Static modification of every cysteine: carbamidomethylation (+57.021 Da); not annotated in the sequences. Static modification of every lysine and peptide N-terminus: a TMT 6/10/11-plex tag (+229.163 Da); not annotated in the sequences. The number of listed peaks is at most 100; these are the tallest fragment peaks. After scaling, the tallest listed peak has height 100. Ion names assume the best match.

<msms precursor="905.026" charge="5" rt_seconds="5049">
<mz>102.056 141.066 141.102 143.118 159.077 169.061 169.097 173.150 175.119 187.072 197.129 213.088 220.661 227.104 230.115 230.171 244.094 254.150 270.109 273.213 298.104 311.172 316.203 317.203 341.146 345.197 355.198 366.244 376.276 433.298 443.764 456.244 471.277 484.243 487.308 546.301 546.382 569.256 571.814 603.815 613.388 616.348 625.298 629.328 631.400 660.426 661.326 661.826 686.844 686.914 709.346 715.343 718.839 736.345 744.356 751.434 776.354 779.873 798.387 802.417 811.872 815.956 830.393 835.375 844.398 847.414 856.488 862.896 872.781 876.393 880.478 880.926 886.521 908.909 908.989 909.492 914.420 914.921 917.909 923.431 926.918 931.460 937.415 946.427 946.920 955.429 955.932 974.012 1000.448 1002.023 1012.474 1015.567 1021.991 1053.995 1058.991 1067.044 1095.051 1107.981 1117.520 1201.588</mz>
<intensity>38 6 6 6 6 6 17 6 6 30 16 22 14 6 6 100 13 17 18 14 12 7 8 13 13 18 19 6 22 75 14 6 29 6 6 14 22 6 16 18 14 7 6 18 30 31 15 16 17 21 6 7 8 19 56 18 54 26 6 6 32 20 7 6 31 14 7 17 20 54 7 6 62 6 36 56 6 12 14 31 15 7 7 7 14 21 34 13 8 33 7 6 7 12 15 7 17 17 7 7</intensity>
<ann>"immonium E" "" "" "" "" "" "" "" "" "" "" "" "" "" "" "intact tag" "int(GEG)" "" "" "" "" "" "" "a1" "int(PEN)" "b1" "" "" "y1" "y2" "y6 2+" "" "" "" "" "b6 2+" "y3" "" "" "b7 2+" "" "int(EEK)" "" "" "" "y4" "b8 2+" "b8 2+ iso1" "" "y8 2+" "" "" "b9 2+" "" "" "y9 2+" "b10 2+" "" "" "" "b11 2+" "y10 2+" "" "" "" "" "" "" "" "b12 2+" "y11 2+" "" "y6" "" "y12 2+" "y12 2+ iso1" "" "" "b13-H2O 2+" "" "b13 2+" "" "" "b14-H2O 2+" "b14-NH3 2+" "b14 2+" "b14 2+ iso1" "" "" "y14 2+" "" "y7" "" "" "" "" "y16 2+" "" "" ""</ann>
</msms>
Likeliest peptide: DM[Oxidation]KGGQDDDDAETGLT[Phospho]EGEGEGEEEKEPENLGK
Match probability: 0.75
Other candidates: DM[Oxidation]KGGQDDDDAET[Phospho]GLTEGEGEGEEEKEPENLGK (prob. 0.25)
Observed mass: 4520.094 Da

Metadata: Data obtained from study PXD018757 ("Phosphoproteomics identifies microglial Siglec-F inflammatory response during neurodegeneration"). The analysed material came from Mus musculus. Phosphoproteomics of mouse models of neurodegeneration (CK-p25, 5XFAD, Tau P301S) in hippocampus and cortex, compared with wild-type or control mice. TMT-multiplexed peptides were enriched for phosphotyrosine, MAPK/CDK substrate motifs or global phosphopeptides. Sample details: method: TMT labelled, phosphopeptide enrichment, LC-MS/MS. The digestion used trypsin. Dissociation method: HCD.